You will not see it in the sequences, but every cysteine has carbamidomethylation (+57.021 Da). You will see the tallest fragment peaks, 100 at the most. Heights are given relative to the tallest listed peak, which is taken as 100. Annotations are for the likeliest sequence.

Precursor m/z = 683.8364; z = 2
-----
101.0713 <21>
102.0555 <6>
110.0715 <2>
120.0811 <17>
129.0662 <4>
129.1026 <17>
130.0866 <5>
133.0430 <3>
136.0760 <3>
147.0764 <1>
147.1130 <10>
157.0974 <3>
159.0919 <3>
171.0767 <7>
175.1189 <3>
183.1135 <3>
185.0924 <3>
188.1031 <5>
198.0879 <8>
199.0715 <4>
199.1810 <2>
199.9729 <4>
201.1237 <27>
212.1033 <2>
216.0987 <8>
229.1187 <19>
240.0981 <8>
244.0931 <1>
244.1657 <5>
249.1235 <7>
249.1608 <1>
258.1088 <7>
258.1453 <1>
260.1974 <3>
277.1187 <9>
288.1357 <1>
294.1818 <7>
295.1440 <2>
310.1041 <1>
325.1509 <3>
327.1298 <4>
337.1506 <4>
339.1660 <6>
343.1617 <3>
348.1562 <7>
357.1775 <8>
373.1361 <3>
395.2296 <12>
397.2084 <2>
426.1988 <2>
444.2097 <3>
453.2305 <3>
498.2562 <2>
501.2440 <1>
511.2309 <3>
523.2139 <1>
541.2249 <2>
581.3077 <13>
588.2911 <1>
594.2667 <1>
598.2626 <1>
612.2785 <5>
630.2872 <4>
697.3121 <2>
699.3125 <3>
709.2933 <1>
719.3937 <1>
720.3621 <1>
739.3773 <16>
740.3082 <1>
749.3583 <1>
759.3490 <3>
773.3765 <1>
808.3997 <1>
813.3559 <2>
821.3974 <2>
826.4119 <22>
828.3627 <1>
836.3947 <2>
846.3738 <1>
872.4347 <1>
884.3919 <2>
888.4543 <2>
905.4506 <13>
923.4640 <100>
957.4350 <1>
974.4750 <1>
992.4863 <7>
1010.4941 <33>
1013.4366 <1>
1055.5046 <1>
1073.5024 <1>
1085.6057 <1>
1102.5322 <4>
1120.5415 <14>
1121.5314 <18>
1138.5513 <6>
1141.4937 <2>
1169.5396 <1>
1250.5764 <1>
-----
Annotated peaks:
| m/z | ion |
|---|---|
| 147.1130 | y1 |
| 294.1818 | y2 |
| 395.2296 | y3 |
| 581.3077 | y4 |
| 739.3773 | y6 |
| 826.4119 | y7 |
| 923.4640 | y8 |
| 1010.4941 | y9 |
| 1138.5513 | y10 |
| 229.1187 | b2 |
| 357.1775 | b3 |
| 444.2097 | b4 |
| 129.1026 | y1-H2O |
| 130.0866 | y1-NH3 |
| 808.3997 | y7-H2O |
| 905.4506 | y8-H2O |
| 453.2305 | y8-H2O^2 |
| 992.4863 | y9-H2O |
| 1120.5415 | y10-H2O |
| 1121.5314 | y10-NH3 |
| 1250.5764 | y11-NH3 |
| 339.1660 | b3-H2O |
| 426.1988 | b4-H2O |
| 201.1237 | a2 |
| 157.0974 | int SP-CO |
| 185.0924 | int SP |
| 188.1031 | int QS-CO |
| 198.0879 | int QS-H2O |
| 216.0987 | int QS |
| 240.0981 | int EQ-H2O |
| 249.1235 | int TF |
| 258.1088 | int EQ |
| 288.1357 | int TW |
| 343.1617 | int PSGT |
| 630.2872 | int PSGTWT |
| 101.0713 | Imm-Q |
| 102.0555 | Imm-E |
| 120.0811 | Imm-F |
| 159.0919 | Imm-W |
Peptide call: VEQSPSGTWTFK
Estimated confidence: secure
Modifications: none
Molecular formula: C62H91N15O20
Monoisotopic mass: 1365.6565 Da
Error: +1.3 ppm
Share of listed intensity explained: 76%
Bonds covered: 9 of 11
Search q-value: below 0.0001
Residues whose order the peaks leave open: V1-E2, G7-T8
Probably co-isolated: LIQEAMGYASER [z=2] - y1 175.1189, y7 813.3559, y8 884.3919, y9 1013.4366, y10 1141.4937

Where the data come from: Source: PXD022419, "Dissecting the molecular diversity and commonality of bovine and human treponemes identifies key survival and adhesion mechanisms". Experimental condition: organism: Treponema phagedenis; material: cell pellet. The digestion used trypsin. The peptides were measured on Q Exactive.